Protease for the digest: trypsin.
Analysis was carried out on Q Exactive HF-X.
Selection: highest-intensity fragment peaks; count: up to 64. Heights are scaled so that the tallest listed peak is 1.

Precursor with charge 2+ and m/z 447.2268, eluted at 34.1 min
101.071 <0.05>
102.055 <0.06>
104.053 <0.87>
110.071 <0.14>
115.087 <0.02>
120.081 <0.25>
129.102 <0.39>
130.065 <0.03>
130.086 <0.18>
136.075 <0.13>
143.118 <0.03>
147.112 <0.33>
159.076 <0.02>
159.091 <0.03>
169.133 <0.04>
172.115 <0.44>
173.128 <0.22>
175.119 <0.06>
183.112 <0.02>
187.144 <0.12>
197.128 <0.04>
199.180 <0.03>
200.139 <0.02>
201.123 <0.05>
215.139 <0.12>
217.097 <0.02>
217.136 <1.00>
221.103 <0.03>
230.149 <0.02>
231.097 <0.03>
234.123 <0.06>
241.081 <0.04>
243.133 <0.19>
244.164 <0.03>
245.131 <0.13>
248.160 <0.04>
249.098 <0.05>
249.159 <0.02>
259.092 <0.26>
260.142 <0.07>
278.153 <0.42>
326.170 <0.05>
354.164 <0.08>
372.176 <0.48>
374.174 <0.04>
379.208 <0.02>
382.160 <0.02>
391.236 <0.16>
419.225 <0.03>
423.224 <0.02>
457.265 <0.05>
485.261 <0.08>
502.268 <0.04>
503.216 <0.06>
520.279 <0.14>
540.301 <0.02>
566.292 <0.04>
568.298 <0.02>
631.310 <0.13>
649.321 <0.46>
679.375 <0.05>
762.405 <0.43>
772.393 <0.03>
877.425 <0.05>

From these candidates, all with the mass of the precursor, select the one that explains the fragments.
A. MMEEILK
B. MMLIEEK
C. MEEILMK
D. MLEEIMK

D (MLEEIMK).

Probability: 99%
Peaks accounted for:
102.055,imm E
104.053,imm M
129.102,y1-H2O
130.086,y1-NH3
147.112,y1
215.139,int. LE-CO
217.136,a2
231.097,int. EE-CO
241.081,int. EE-H2O
243.133,int. LE
245.131,b2
259.092,int. EE
260.142,y2-H2O
278.153,y2
354.164,int. LEE-H2O
372.176,int. LEE
374.174,b3
391.236,y3
485.261,int. LEEI
502.268,y4-H2O
503.216,b4
520.279,y4
631.310,y5-H2O
649.321,y5
762.405,y6